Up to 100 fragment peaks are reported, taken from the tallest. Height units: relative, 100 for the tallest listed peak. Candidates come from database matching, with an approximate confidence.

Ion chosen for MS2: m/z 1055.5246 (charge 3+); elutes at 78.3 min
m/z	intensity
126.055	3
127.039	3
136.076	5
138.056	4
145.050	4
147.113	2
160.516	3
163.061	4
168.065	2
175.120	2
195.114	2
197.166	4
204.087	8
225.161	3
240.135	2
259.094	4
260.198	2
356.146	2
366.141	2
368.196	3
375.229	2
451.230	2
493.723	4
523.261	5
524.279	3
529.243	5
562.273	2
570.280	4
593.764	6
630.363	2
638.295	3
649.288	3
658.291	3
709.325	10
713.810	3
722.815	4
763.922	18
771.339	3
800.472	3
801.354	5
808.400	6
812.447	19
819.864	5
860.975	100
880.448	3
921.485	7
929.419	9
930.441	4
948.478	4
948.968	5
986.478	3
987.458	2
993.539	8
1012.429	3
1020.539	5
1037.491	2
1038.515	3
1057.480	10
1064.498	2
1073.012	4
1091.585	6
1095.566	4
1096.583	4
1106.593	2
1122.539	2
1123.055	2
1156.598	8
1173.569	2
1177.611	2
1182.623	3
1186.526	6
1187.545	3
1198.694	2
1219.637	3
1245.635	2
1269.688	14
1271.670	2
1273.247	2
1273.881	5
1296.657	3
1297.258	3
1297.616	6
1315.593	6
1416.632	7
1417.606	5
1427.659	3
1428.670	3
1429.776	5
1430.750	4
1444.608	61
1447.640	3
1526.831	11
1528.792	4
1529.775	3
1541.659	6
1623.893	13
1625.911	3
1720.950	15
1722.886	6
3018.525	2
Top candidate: RGGGGSGGGGTQGAEEEPPPPLQAVLVADSFNR
Chance of being right: 90%
Modified residues: none
Calculated mass: 3163.5283 Da
Bonds covered: 20 of 32
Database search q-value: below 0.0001
From protein: Translation initiation factor eIF2B subunit epsilon (Eif2b5, Q8CHW4)
Protein positions: 18-50
Species: Mus musculus
Neutral mass: 3163.552 Da
Interpreted peaks:
mz,ion
175.12,y1
195.11,internal-PP
259.09,internal-EE
356.15,internal-EEP
493.72,b13(2+)
523.26,y4
529.24,b7
593.76,b15(2+)
630.36,internal-PPPPLQ
638.30,y5
649.29,b16-H2O(2+)
658.29,b16(2+)
709.33,y6
713.81,b17-H2O(2+)
722.82,b17(2+)
763.92,y14(2+)
771.34,b18(2+)
801.35,b11
808.40,y7
812.45,y15(2+)
819.86,b19(2+)
860.98,y16(2+)
921.49,y8
929.42,b12
1020.54,y9
1037.49,b23(2+)
1057.48,b14
1064.50,b24-NH3(2+)
1073.01,b24(2+)
1091.59,y10
1122.54,b25(2+)
1173.57,y22-H2O(2+)
1186.53,b15
1219.64,y11
1429.78,y13
1444.61,b17
1526.83,y14
1541.66,b18
1623.89,y15
1720.95,y16

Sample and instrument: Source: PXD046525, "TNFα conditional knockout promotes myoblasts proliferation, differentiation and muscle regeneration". The sample originates from Mus musculus. The peptides come from proteins digested with trypsin. How were the spectra acquired? On Orbitrap Exploris 480, using HCD.